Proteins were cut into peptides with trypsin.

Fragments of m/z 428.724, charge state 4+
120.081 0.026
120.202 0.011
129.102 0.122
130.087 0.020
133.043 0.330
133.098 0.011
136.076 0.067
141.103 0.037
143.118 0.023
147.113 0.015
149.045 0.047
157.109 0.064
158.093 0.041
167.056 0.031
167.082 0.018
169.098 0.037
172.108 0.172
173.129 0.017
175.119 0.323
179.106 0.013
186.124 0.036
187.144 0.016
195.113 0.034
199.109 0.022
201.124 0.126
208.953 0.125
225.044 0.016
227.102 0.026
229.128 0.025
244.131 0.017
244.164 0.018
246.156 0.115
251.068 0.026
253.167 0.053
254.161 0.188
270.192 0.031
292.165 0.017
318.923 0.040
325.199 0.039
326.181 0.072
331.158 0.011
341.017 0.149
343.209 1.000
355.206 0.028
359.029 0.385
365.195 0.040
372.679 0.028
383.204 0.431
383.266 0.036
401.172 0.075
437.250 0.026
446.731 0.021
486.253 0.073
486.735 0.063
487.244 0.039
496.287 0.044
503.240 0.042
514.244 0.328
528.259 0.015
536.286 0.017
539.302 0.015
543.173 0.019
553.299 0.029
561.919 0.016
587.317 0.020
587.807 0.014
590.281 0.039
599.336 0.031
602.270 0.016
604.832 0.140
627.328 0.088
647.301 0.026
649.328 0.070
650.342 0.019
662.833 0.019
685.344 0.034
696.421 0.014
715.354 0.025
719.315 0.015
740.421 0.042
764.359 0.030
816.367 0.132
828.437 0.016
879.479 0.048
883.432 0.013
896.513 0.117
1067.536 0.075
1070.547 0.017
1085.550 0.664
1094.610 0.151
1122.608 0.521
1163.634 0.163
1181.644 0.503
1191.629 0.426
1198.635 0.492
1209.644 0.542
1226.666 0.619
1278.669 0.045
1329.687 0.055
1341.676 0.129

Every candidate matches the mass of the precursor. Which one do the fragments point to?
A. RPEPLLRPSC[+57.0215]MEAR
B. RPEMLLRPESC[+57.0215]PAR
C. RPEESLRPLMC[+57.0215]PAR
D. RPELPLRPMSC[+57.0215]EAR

Pick B, RPEMLLRPESC[+57.0215]PAR.

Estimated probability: 0.99
Interpreted peaks:
| m/z | ion |
|---|---|
| 175.12 | y1 |
| 246.16 | y2 |
| 343.21 | y3 |
| 172.11 | y3++ |
| 503.24 | y4 |
| 719.32 | y6 |
| 816.37 | y7 |
| 486.74 | y8++ |
| 1085.55 | y9 |
| 1198.64 | y10 |
| 1329.69 | y11 |
| 254.16 | b2 |
| 383.20 | b3 |
| 514.24 | b4 |
| 627.33 | b5 |
| 896.51 | b7 |
| 1122.61 | b9 |
| 1209.64 | b10 |
| 685.34 | b11++ |
| 157.11 | y1-H2O |
| 158.09 | y1-NH3 |
| 229.13 | y2-NH3 |
| 325.20 | y3-H2O |
| 326.18 | y3-NH3 |
| 1067.54 | y9-H2O |
| 365.20 | b3-H2O |
| 879.48 | b7-NH3 |
| 553.30 | b9-NH3++ |
| 1191.63 | b10-H2O |
| 355.21 | a3 |
| 486.25 | a4 |
| 599.34 | a5 |
| 1094.61 | a9 |
| 1181.64 | a10 |
| 141.10 | int. PA-CO |
| 169.10 | int. PA |
| 199.11 | int. PE-CO |
| 227.10 | int. PE |
| 270.19 | int. LR |
| 496.29 | int. LRPE |
| 133.04 | immonium C(cam) |